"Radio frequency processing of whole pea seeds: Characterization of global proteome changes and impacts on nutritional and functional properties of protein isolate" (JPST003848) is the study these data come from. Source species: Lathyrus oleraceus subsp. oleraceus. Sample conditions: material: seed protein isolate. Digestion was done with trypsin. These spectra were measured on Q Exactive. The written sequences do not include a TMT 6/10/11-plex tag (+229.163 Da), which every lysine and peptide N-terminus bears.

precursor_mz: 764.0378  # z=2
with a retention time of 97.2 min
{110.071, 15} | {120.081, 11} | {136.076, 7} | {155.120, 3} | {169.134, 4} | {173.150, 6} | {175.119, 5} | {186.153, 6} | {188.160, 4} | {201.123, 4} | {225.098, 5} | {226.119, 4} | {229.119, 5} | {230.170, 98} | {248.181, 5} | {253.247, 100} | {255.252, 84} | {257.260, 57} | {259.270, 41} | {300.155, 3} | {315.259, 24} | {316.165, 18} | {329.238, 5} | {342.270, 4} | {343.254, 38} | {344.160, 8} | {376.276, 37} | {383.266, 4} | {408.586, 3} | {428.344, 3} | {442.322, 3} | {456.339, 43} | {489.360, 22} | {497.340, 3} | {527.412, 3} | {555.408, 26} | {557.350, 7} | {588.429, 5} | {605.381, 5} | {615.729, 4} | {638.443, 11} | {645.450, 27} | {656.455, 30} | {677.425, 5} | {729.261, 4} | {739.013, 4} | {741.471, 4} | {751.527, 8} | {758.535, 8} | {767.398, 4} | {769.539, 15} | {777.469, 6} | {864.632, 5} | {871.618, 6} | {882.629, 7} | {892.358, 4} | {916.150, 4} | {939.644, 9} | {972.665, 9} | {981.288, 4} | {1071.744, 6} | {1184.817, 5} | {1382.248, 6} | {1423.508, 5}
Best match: ILVTLLGVLK
Est. probability: 99%
Molecular formula: C68[13C]8H137N13[15N]2O16
Explained intensity: 48%
Bond coverage: 9 of 9
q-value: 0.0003
Protein: Aspartate transaminase aat1 (KIW84_020062, A0A9D4Y404)
Protein positions: 371-380
Observed mass: 1526.061 Da
Fragment ions: whole tag = 230.170, a1 = 315.259, b1 = 343.254, y1 = 376.276, int LLGV = 383.266, a2 = 428.344, b2 = 456.339, y2 = 489.360, a3 = 527.412, b3 = 555.408, y3 = 588.429, b4-H2O = 638.443, y4 = 645.450, b4 = 656.455, b5-H2O = 751.527, y5 = 758.535, b5 = 769.539, y6 = 871.618, b6 = 882.629, b7 = 939.644, y7 = 972.665, y8 = 1071.744, y9 = 1184.817